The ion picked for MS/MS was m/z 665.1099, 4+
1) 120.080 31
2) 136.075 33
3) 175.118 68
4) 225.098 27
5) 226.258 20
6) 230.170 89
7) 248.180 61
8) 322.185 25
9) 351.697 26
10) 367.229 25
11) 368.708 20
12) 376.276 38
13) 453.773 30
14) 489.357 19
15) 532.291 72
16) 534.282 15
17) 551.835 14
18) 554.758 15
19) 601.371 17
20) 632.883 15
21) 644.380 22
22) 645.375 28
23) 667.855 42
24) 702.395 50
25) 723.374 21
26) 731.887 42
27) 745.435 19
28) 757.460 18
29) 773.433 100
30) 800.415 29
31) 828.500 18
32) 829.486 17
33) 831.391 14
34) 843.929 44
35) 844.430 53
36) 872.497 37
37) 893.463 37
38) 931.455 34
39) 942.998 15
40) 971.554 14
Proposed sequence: [TMT6plex]-SSQIGAVVSHQSSVIPDREYLR
Confidence: 99%
Formula: C112[13C]4H190N33[15N]O37
Calculated monoisotopic mass: 2656.4136 Da
Precursor error: -1.2 ppm
Matched intensity: 65%
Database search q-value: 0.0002
Protein: Pyridoxine-5'-phosphate oxidase (PNPO, Q9NVS9)
Residues the ladder does not order: S1-Q3, S12-D17, R18-L21
Peak labels:
1) 120.080 31 ?
2) 136.075 33 imm. Y
3) 175.118 68 y1
4) 225.098 27 internal-SH
5) 226.258 20 ?
6) 230.170 89 cleaved tag
7) 248.180 61 ?
8) 322.185 25 ?
9) 351.697 26 ?
10) 367.229 25 ?
11) 368.708 20 y5^2
12) 376.276 38 ?
13) 453.773 30 ?
14) 489.357 19 ?
15) 532.291 72 b3
16) 534.282 15 ?
17) 551.835 14 ?
18) 554.758 15 ?
19) 601.371 17 ?
20) 632.883 15 ?
21) 644.380 22 ?
22) 645.375 28 b4
23) 667.855 42 y11^2
24) 702.395 50 b5
25) 723.374 21 y12-NH3^2
26) 731.887 42 y12^2
27) 745.435 19 a6
28) 757.460 18 ?
29) 773.433 100 b6
30) 800.415 29 y13^2
31) 828.500 18 ?
32) 829.486 17 ?
33) 831.391 14 ?
34) 843.929 44 y14^2
35) 844.430 53 y14^2 iso1
36) 872.497 37 b7
37) 893.463 37 y15^2
38) 931.455 34 y7-NH3
39) 942.998 15 y16^2
40) 971.554 14 ?

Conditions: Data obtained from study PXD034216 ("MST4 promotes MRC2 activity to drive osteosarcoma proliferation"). The sample under study is from Homo sapiens. Recorded for this sample: strain: SaOS-2; material: osteosarcoma cells; tmt mix: MST4 overexpression and empty vector control, three replicates each. Enzyme used for proteolysis: trypsin. Run on Orbitrap Fusion, fragmented with HCD.